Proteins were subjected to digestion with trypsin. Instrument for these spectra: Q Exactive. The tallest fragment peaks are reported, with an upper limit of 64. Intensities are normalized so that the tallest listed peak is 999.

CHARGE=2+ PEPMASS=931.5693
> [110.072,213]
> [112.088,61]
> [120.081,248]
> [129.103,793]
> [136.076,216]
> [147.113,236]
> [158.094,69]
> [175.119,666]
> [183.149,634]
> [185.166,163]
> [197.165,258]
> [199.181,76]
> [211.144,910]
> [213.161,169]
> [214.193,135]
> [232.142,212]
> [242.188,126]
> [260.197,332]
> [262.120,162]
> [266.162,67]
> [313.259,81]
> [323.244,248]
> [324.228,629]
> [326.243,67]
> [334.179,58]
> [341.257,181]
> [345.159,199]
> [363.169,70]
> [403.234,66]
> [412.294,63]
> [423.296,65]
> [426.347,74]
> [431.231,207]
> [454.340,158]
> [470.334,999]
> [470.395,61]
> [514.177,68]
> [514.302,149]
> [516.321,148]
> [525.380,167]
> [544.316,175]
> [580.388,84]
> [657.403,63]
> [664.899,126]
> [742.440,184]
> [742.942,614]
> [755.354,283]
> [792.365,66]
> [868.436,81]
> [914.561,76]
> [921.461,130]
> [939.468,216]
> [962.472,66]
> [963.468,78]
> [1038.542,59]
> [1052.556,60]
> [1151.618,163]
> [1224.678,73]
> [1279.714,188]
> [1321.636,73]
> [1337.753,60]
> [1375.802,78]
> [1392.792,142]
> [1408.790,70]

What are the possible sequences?
* KLVIALC(+57.02)SEHKIPLIK (prob. 99%)

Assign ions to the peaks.
y1 (147.113), y2 (260.197), y4 (470.334), y10 (1224.678), y11 (1337.753), y12 (1408.790), b2 (242.188), b3 (341.257), b4 (454.340), b5 (525.380), b10 (1151.618), b11 (1279.714), b12 (1392.792), y1-H2O (129.103), b3-H2O (323.244), b3-NH3 (324.228), b12-NH3 (1375.802), a2 (214.193), a3 (313.259), a4 (426.347), LVI internal (326.243), ALC(+57.02) internal (345.159), H immonium (110.072)

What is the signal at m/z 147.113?
The ion y1 accounts for m/z 147.113: the last residue (K), charge 1+.

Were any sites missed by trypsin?
Yes, 2; the enzyme did not cut after K1 and K11.

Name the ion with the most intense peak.
m/z 470.334 is due to y4, that is, the last 4 residues (PLIK), charge 1+.

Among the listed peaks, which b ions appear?
b2, b3, b4, b5, b10, b11 and b12.